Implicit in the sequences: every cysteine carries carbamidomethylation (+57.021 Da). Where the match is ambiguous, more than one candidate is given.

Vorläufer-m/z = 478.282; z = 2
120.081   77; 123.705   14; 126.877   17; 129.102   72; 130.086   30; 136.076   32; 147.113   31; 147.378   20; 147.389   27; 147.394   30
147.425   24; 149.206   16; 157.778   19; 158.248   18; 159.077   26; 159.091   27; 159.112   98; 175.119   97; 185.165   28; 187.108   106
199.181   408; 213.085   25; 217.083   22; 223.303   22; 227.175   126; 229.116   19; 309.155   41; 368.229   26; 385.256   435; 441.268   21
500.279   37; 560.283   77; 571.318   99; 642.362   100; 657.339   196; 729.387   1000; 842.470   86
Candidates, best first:
* LLSAADPLR [99%]
PTMs: none; Molecular formula: C42H74N12O13; Cleavages seen: 6 of 8; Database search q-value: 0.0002; Residues the ladder does not order: P7-L8
Labelled peaks: {"int. SA": 159.077, "y1": 175.119, "a2": 199.181, "int. DP": 213.085, "b2": 227.175, "y3-NH3": 368.229, "y3": 385.256, "y4": 500.279, "b6": 571.318, "y6": 642.362, "y7": 729.387, "y8": 842.470}

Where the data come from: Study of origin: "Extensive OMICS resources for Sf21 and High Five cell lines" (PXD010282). The study's record names Spodoptera frugiperda and Trichoplusia ni. The proteins had been digested by trypsin. Charge deconvolution was applied to those fragments whose charge was readable.